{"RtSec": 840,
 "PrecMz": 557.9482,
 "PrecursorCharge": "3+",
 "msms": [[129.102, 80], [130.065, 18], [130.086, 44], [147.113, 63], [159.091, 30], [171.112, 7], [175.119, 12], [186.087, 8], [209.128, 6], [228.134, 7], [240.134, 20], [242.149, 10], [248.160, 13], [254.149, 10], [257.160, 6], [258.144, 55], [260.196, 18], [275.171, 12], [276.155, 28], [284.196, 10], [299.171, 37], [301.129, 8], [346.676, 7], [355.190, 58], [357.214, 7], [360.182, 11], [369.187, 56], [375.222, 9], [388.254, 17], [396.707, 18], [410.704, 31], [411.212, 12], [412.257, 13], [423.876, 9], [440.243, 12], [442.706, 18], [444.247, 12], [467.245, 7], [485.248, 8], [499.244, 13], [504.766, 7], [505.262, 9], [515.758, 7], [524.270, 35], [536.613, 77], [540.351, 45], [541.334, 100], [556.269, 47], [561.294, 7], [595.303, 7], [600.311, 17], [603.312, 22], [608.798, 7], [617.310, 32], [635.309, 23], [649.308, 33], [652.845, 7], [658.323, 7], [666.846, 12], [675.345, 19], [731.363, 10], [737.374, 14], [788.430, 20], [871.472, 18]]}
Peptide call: RKEGEHM[Oxidation]INWVEK 0.99
Formula: C72H114N22O22S | Monoisotopic mass: 1670.8199 Da | Precursor mass error: +1.7 ppm | Share of listed intensity explained: 46% | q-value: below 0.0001 | Observed mass: 1670.823 Da | Order not fixed by the main ion series: R1-E5
Peak assignments: 147.113 (y1) | 276.155 (y2) | 375.222 (y3) | 675.345 (y5) | 788.430 (y6) | 600.311 (b5) | 737.374 (b6) | 369.187 (b6++) | 442.706 (b7++) | 499.244 (b8++) | 556.269 (b9++) | 649.308 (b10++) | 129.102 (y1-H2O) | 130.086 (y1-NH3) | 258.144 (y2-H2O) | 357.214 (y3-H2O) | 658.323 (y5-NH3) | 360.182 (b6-H2O++) | 536.613 (precursor-CH4SO+++) | 159.091 (imm. W)

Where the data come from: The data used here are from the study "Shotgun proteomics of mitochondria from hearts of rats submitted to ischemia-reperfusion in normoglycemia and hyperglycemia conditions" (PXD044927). This one is from Rattus norvegicus. Mitochondria isolated from perfused hearts; proteins briefly run into SDS-PAGE, single band excised, trypsin digested; label-free LC-MS/MS on Q Exactive HF. The sample: material: cardiac mitochondria; treatment: ex vivo ischemia-reperfusion; medium: hyperglycemic Krebs-Henseleit buffer. Digestion of the proteins employed trypsin. The peptides were measured on Q Exactive HF.